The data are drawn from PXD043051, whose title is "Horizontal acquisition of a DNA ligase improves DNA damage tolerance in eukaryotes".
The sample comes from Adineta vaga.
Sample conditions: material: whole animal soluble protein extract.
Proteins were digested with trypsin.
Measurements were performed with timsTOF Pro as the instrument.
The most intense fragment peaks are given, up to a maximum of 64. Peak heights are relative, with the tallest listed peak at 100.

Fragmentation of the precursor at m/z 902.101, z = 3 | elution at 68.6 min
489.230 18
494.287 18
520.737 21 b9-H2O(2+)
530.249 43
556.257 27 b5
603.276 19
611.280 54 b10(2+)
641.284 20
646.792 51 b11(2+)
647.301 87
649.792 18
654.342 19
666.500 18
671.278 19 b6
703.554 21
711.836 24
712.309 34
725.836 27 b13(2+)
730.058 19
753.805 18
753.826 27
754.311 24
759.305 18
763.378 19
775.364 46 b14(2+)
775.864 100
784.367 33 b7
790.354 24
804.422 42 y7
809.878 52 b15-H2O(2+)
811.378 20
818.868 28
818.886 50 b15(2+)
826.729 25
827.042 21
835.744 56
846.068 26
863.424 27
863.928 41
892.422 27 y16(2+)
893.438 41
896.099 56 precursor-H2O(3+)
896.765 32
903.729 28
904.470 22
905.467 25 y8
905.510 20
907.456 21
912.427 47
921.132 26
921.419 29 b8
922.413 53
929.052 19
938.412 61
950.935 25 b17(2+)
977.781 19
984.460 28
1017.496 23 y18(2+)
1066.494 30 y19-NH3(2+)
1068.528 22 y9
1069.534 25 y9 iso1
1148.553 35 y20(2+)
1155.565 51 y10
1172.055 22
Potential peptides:
1. AEAHFDIHHYAGTVSYTATGWLEK (very high, 99%)
PTMs: none
Formula: C124H174N32O37
Intensity explained: 38%
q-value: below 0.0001
Measured neutral mass: 2703.281 Da
Stretches of unproven order: A1-H4, H9-Y10, G12-T13, A18-K24